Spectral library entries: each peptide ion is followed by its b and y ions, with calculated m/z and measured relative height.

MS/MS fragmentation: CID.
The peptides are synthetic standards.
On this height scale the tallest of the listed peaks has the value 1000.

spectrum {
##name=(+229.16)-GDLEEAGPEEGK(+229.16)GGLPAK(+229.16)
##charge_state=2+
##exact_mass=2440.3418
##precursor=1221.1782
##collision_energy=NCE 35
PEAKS
376.28 = 170 (y1); 402.22 = 260 (b2); 447.31 = 30 (y2); 515.30 = 100 (b3); 544.37 = 790 (y3)
644.35 = 380 (b4); 657.45 = 140 (y4); 657.91 = 70 (y9^2); 714.47 = 210 (y5); 722.43 = 10 (y10^2)
770.96 = 20 (y11^2); 771.49 = 310 (y6); 773.39 = 580 (b5); 799.47 = 120 (y12^2); 834.99 = 290 (y13^2)
835.94 = 50 (b12^2); 844.42 = 480 (b6); 864.45 = 40 (b13^2); 892.96 = 130 (b14^2); 899.51 = 180 (y14^2)
901.45 = 310 (b7); 949.50 = 360 (b15^2); 964.03 = 90 (y15^2); 998.50 = 80 (b8); 1020.57 = 930 (y16^2)
1033.54 = 270 (b17^2); 1078.09 = 110 (y17^2); 1127.54 = 480 (b9); 1128.75 = 250 (y7); 1185.77 = 800 (y8)
1256.58 = 580 (b10); 1313.61 = 120 (b11); 1314.81 = 410 (y9); 1443.86 = 30 (y10); 1540.91 = 430 (y11)
1597.93 = 660 (y12); 1668.97 = 540 (y13); 1670.86 = 430 (b12); 1727.89 = 150 (b13); 1784.91 = 180 (b14)
1798.01 = 260 (y14); 1897.99 = 1000 (b15); 1927.05 = 50 (y15)
}

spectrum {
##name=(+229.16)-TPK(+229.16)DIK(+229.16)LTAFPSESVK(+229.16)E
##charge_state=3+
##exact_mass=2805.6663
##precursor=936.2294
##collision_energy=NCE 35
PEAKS
302.70 = 20 (y3^2); 331.22 = 70 (b1); 450.78 = 130 (b4^2); 502.78 = 10 (y7^2); 505.32 = 150 (y2)
507.32 = 20 (b5^2); 576.31 = 30 (y8^2); 604.39 = 50 (y3); 685.95 = 220 (b6^2); 691.42 = 210 (y4)
718.90 = 30 (y11^2); 742.49 = 220 (b7^2); 785.53 = 90 (b3); 793.02 = 390 (b8^2); 820.46 = 140 (y5)
828.54 = 780 (b9^2); 897.52 = 110 (y12^2); 900.56 = 640 (b4); 902.07 = 920 (b10^2); 907.49 = 140 (y6)
950.60 = 30 (b11^2); 954.07 = 700 (y13^2); 994.11 = 40 (b12^2); 1004.55 = 1000 (y7); 1011.58 = 30 (y14^2)
1013.64 = 50 (b5); 1058.63 = 160 (b13^2); 1102.15 = 90 (b14^2); 1151.61 = 320 (y8); 1190.21 = 20 (y15^2)
1222.65 = 180 (y9); 1238.74 = 570 (y16^2); 1323.70 = 180 (y10); 1330.31 = 20 (b16^2); 1436.78 = 80 (y11)
1483.98 = 20 (b7); 1585.03 = 10 (b8); 1656.07 = 20 (b9); 1803.13 = 30 (b10); 1907.13 = 30 (y13)
}

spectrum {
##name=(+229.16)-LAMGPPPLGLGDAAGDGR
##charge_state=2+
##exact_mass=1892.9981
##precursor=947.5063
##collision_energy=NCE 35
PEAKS
343.25 = 308 (b1); 414.29 = 539 (b2); 416.20 = 26 (y9^2); 475.23 = 77 (y5); 545.33 = 410 (b3)
546.26 = 1000 (y6); 598.31 = 51 (y13^2); 602.35 = 641 (b4); 646.83 = 51 (y14^2); 661.29 = 77 (y7)
675.34 = 26 (y15^2); 699.41 = 154 (b5); 718.31 = 154 (y8); 776.38 = 51 (y17^2); 831.40 = 128 (y9)
888.42 = 205 (y10); 893.51 = 77 (b7); 1001.50 = 51 (y11); 1006.60 = 179 (b8); 1063.62 = 103 (b9)
1098.55 = 128 (y12); 1176.70 = 179 (b10); 1195.61 = 231 (y13); 1233.72 = 51 (b11); 1292.66 = 692 (y14)
1348.75 = 769 (b12); 1349.68 = 949 (y15); 1419.79 = 51 (b13); 1480.72 = 282 (y16); 1490.82 = 51 (b14)
1551.76 = 282 (y17); 1662.87 = 436 (b16); 1719.89 = 51 (b17)
}

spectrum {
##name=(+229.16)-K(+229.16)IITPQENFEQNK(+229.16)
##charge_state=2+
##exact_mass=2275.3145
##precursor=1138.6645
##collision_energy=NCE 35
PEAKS
376.28 = 70 (y1); 490.32 = 60 (y2); 587.43 = 590 (b1); 618.38 = 190 (y3); 700.51 = 460 (b2)
747.42 = 90 (y4); 765.46 = 20 (b9^2); 813.60 = 560 (b3); 829.98 = 40 (b10^2); 894.49 = 140 (y5)
914.64 = 660 (b4); 951.03 = 30 (b12^2); 1008.53 = 200 (y6); 1011.70 = 20 (b5); 1265.63 = 40 (y8)
1268.80 = 170 (b7); 1362.69 = 1000 (y9); 1382.84 = 70 (b8); 1463.73 = 430 (y10); 1529.91 = 60 (b9)
1576.82 = 290 (y11); 1658.95 = 200 (b10); 1689.90 = 250 (y12); 1787.01 = 50 (b11); 1901.05 = 90 (b12)
}

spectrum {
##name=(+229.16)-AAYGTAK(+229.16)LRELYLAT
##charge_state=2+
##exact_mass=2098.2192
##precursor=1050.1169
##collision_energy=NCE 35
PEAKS
301.21 = 20 (b1); 372.24 = 60 (b2); 535.31 = 70 (b3); 561.34 = 20 (b7^2); 592.33 = 30 (b4)
617.88 = 20 (b8^2); 693.38 = 40 (b5); 695.93 = 60 (b9^2); 703.93 = 20 (y10^2); 760.45 = 180 (b10^2)
764.41 = 30 (b6); 782.97 = 20 (y12^2); 817.00 = 150 (b11^2); 864.50 = 40 (y13^2); 865.48 = 70 (y7)
898.53 = 700 (b12^2); 900.02 = 60 (y14^2); 955.07 = 500 (b13^2); 978.56 = 60 (y8); 990.59 = 1000 (b14^2)
1121.67 = 70 (b7); 1234.76 = 40 (b8); 1335.82 = 40 (y9); 1406.86 = 50 (y10); 1507.90 = 30 (y11)
1564.93 = 90 (y12); 1727.99 = 70 (y13); 1799.03 = 60 (y14)
}

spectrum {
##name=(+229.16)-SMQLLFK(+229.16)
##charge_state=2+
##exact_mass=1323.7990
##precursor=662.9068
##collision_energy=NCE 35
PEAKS
317.20 = 300 (b1); 375.26 = 30 (y4^2); 376.28 = 520 (y1); 448.24 = 300 (b2); 523.34 = 1000 (y2)
576.30 = 830 (b3); 636.43 = 860 (y3); 689.39 = 760 (b4); 749.51 = 550 (y4); 802.47 = 850 (b5)
877.57 = 320 (y5); 949.54 = 420 (b6); 1008.61 = 310 (y6)
}

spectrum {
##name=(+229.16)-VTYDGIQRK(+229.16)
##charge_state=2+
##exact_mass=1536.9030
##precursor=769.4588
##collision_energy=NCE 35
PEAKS
329.24 = 90 (b1); 376.28 = 140 (y1); 415.77 = 420 (y5^2); 430.29 = 30 (b2); 473.29 = 70 (y6^2)
532.38 = 30 (y2); 554.82 = 10 (y7^2); 581.82 = 60 (b8^2); 593.35 = 50 (b3); 605.34 = 30 (y8^2)
660.44 = 50 (y3); 708.38 = 940 (b4); 830.54 = 1000 (y5); 878.48 = 40 (b6); 945.57 = 60 (y6)
1006.54 = 20 (b7); 1108.63 = 40 (y7); 1162.64 = 100 (b8); 1209.68 = 150 (y8)
}